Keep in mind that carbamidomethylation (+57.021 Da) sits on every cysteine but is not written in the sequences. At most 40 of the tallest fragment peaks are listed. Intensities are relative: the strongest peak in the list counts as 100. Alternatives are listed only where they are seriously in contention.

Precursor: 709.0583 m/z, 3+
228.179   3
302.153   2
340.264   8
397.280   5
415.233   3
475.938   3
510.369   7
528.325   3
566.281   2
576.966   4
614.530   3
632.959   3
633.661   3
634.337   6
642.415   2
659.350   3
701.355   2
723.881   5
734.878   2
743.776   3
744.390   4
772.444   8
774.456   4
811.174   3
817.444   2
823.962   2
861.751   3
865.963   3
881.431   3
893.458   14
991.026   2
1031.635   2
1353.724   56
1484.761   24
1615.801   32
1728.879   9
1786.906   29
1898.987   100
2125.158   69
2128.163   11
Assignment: LILGLMMPPAHYDAK[+86.0368]QLK (confidence 35%)
Neutral mass: 2124.153 Da
What each peak is: y16 1898.987; precursor 2125.158; y11 1353.724; y13 1615.801; y12 1484.761; y15²⁺ 893.458; y14 1728.879; b3 340.264; b7 772.444; b5 510.369; b4 397.280; internal GLM 302.153

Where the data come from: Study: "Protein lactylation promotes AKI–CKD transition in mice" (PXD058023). The origin of the sample is Mus musculus. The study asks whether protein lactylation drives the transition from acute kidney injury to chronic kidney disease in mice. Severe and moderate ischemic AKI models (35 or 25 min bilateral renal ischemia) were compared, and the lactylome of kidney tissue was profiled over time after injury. Proteins were subjected to digestion with trypsin. These spectra were measured on timsTOF Pro. Charge deconvolution was applied to those fragments whose charge was readable.